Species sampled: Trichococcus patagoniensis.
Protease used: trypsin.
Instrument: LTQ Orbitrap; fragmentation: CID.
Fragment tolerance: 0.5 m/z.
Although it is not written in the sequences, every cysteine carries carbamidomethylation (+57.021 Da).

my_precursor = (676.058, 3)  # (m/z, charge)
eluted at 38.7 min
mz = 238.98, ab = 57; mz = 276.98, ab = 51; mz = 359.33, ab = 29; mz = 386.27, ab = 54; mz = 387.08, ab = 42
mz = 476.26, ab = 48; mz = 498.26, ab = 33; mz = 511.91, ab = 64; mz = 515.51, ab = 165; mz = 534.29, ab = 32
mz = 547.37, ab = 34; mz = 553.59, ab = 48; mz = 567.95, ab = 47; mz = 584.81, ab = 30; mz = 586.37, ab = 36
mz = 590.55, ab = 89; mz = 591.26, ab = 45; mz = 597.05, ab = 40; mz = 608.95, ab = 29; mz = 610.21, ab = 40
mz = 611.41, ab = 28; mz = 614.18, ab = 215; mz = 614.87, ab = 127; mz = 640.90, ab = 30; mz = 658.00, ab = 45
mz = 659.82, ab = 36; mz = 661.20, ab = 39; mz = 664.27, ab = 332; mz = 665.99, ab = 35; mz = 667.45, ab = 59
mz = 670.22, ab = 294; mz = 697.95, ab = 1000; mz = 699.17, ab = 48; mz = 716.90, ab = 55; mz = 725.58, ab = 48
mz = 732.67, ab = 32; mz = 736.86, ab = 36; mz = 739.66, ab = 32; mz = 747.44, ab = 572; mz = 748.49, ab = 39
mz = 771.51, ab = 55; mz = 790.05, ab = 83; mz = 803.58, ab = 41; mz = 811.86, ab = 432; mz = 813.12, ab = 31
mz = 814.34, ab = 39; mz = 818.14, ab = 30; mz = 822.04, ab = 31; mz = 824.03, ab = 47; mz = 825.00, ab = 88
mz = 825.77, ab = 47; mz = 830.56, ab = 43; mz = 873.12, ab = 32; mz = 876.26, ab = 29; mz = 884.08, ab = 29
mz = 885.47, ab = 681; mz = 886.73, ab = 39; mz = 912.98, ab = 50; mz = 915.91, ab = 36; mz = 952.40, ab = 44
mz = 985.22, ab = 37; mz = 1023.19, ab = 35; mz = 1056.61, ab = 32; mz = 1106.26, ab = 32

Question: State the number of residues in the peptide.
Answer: The peptide has 18 residues.

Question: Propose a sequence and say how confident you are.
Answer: QQFEVPIQATIGNKILAR
Chance of being right: 0.99

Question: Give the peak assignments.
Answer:
| m/z | ion |
|---|---|
| 359.33 | y3 |
| 771.51 | y7 |
| 1056.61 | y10 |
| 697.95 | y13^2 |
| 747.44 | y14^2 |
| 811.86 | y15^2 |
| 885.47 | y16^2 |
| 614.18 | b5-H2O |
| 670.22 | parent-H2O^3 |

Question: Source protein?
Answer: Elongation factor 4 (lepA, A0A2T5ILN8), residues 532 to 549.

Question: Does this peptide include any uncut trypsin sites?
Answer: 1 left uncut: after K14.

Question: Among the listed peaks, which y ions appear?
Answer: y3, y7, y10, y13, y14, y15 and y16.

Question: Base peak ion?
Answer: The annotation at m/z 697.95 is y13^2, which stands for the last 13 residues (PIQATIGNKILAR), charge 2+.